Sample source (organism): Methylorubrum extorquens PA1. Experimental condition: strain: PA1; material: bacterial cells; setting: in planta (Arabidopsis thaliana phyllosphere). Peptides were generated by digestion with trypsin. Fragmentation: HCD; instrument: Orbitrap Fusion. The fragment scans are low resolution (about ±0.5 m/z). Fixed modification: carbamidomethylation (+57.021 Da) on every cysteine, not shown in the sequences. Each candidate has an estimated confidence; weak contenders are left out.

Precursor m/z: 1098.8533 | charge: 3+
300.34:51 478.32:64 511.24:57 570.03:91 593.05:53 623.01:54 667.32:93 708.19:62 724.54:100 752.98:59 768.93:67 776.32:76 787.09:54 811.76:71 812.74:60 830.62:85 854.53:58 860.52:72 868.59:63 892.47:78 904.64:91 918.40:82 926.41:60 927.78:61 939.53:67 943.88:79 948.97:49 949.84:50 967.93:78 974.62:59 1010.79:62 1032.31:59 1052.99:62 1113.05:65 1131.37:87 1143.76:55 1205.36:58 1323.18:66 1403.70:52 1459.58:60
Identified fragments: y6 (667.32); y7 (724.54); y8 (811.76); y9 (939.53); y10 (1010.79); b16^2 (918.40)
Candidate: VYGQQQVM[Oxidation]AHQMSISMAQSYAQSGPNPALR
Certainty: 40%
Close rivals: VYGQQQVMAHQMSISM[Oxidation]AQSYAQSGPNPALR (25%); VYGQQQVMAHQM[Oxidation]SISMAQSYAQSGPNPALR (25%)
Species: Methylorubrum extorquens
Precursor neutral mass: 3293.538 Da